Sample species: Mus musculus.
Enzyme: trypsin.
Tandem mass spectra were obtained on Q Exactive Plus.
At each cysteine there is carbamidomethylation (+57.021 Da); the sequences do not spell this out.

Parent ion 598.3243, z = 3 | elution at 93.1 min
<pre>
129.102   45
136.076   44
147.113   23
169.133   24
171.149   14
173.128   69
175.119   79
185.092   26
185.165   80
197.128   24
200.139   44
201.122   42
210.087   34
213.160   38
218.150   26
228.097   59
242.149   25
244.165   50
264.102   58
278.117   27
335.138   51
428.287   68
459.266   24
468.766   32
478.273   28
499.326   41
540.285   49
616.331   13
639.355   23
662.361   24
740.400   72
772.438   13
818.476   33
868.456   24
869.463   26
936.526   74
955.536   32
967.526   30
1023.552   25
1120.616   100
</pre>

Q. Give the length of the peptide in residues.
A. Residue count: 17.

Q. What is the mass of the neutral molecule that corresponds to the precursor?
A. Mass (neutral) 1791.951 Da, computed as (m/z − 1.00728) × 3.

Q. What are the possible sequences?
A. GSTVSLQPSPVTVHIDR, very high

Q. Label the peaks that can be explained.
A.
y1: 175.119
b3-H2O: 228.097
y8(2+): 468.766
y4: 540.285
y11-NH3(2+): 616.331
y5: 639.355
y6: 740.400
y16(2+): 868.456
y8: 936.526
y9: 1023.552
y10: 1120.616

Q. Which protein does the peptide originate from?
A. Bridge-like lipid transfer protein family member 3B (Bltp3b, A2RSJ4), residues 1328 to 1344.

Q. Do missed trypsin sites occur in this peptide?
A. Count: 0.